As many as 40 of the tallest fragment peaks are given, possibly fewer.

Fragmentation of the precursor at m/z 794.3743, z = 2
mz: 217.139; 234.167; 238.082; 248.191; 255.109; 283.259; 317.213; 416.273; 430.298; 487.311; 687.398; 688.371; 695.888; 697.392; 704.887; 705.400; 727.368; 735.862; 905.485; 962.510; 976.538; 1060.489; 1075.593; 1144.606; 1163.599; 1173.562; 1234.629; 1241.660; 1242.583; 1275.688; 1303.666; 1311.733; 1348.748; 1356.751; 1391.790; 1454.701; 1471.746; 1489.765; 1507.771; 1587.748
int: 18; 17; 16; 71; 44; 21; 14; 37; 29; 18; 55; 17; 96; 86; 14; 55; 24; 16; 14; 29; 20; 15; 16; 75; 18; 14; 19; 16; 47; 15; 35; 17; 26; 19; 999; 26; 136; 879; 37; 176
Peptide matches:
1) AR(+6)LS(ph)ASTASELS(ph)PK(+4)	fairly high, 90%
Chemical formula: C53[13C]6H102[2H]4N18O28P2; Precursor error: -0.7 ppm; From protein: MAP7 domain-containing protein 1 (MAP7D1, Q3KQU3); Position in protein: 449-462; Species: Homo sapiens; Residues the ladder does not order: A1-R2, L3-E10, P13-K14
Fragment ions: 248.191 is y2, 234.167 is b2, 1060.489 is b10, 1173.562 is b11, 317.213 is y3-H3PO4, 430.298 is y4-H3PO4, 905.485 is y9-H3PO4, 976.538 is y10-H3PO4, 217.139 is b2-NH3, 416.273 is b4-H3PO4, 487.311 is b5-H3PO4, 962.510 is b10-H3PO4, 1075.593 is b11-H3PO4, 1242.583 is b12-H3PO4, 1587.748 is prec

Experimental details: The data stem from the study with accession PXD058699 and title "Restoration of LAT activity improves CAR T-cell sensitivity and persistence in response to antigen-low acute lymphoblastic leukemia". Sample source (organism): Homo sapiens. Proteins were cut into peptides with trypsin. Mass spectrometer used: Q Exactive HF-X. The software merged each recognised isotope cluster into one peak at charge 1.